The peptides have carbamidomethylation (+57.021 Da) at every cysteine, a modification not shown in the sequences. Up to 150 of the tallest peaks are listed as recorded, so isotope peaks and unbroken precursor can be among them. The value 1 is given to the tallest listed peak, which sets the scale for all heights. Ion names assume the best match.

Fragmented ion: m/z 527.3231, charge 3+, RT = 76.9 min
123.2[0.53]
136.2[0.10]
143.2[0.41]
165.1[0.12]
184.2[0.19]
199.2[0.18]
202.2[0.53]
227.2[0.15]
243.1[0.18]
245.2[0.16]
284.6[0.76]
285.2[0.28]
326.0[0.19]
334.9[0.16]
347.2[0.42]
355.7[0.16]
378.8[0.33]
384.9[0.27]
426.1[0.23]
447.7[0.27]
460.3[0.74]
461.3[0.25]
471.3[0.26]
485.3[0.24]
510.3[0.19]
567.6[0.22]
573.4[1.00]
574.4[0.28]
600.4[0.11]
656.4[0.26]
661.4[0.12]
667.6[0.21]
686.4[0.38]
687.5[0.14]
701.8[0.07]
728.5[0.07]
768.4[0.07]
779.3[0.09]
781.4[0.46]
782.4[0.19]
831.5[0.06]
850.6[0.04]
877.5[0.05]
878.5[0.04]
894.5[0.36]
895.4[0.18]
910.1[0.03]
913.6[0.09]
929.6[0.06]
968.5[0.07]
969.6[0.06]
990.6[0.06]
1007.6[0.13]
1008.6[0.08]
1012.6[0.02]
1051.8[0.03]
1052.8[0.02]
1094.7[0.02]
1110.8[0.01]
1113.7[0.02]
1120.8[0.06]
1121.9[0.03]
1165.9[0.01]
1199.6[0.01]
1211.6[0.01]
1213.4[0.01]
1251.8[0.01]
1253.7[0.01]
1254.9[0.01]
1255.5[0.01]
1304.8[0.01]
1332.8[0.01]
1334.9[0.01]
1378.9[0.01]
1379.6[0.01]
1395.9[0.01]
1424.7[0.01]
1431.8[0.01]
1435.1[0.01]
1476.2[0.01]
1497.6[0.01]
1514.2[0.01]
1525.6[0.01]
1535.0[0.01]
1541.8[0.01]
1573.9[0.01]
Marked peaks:
347.2 → y3 +ATR
460.3 → y4 +I
573.4 → y5 +L
686.4 → y6 +L
913.6 → y8 +NL
1012.6 → y9 +V
471.3 → b4
284.6 → b5^2+ +P
781.4 → b7 +VN
894.5 → b8 +L
447.7 → b8^2+
1007.6 → b9 +L
1120.8 → b10 +L
1304.8 → b12 +IA
877.5 → b8-17
990.6 → b9-17
227.2 → b4-18^2+ or b2-17
461.3 → y4 isotope
574.4 → y5 isotope
687.5 → y6 isotope
782.4 → b7 isotope
895.4 → b8 isotope
1008.6 → b9 isotope
1121.9 → b10 isotope
Call: KDNLPVNLLLIATR (confidence 0.99)
PTMs: none; Formula: C71H126N20O20; Precursor mass error: +1.1 ppm; Cleavages seen: 9 of 13; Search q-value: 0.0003; Precursor neutral mass: 1578.947 Da

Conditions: This one is from Arabidopsis thaliana. Protease used: trypsin. The spectra were recorded on Orbitrap Fusion. The fragment scans are low resolution (about ±0.5 m/z).